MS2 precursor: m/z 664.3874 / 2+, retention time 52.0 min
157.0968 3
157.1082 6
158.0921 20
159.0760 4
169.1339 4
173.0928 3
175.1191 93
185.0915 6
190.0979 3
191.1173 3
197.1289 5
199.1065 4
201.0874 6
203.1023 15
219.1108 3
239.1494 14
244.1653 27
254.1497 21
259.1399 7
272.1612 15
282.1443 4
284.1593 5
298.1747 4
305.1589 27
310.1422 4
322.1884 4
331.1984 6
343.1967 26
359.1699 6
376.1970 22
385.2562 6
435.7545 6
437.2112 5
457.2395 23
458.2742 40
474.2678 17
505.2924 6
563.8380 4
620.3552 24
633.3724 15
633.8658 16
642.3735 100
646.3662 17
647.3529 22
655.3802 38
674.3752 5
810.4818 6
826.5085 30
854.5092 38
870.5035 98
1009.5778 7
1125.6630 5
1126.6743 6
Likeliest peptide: TTVRPVTVPTTR
Estimated confidence: probable
Lower-ranked matches: nothing close
Error: -1.3 ppm; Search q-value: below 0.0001; Protein match: Sporulation related protein (SPO2925, Q5LPC3); Position in protein: 148-159; Protein's organism: Ruegeria pomeroyi
Assignments:
157.0968 3 unassigned
157.1082 6 y1-H2O
158.0921 20 y1-NH3
159.0760 4 unassigned
169.1339 4 internal PV-CO
173.0928 3 unassigned
175.1191 93 y1
185.0915 6 b2-H2O
190.0979 3 unassigned
191.1173 3 unassigned
197.1289 5 internal PV
199.1065 4 internal PT
201.0874 6 unassigned
203.1023 15 b2
219.1108 3 unassigned
239.1494 14 unassigned
244.1653 27 unassigned
254.1497 21 unassigned
259.1399 7 y2-NH3
272.1612 15 unassigned
282.1443 4 unassigned
284.1593 5 b3-H2O
298.1747 4 internal PVT
305.1589 27 unassigned
310.1422 4 unassigned
322.1884 4 unassigned
331.1984 6 unassigned
343.1967 26 unassigned
359.1699 6 unassigned
376.1970 22 unassigned
385.2562 6 unassigned
435.7545 6 y8^2
437.2112 5 unassigned
457.2395 23 y4-NH3
458.2742 40 b4
474.2678 17 y4
505.2924 6 y9-NH3^2
563.8380 4 unassigned
620.3552 24 unassigned
633.3724 15 unassigned
633.8658 16 unassigned
642.3735 100 unassigned
646.3662 17 unassigned
647.3529 22 unassigned
655.3802 38 precursor-H2O^2
674.3752 5 y6
810.4818 6 unassigned
826.5085 30 a8
854.5092 38 b8
870.5035 98 y8
1009.5778 7 y9-NH3
1125.6630 5 y10
1126.6743 6 y10 13C

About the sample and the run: The study's record names Alteromonas macleodii and Ruegeria pomeroyi DSS-3. Sample details: strain: DSS-3; material: cells; medium: acetate. The proteins were cleaved with trypsin. Instrument: Orbitrap Fusion.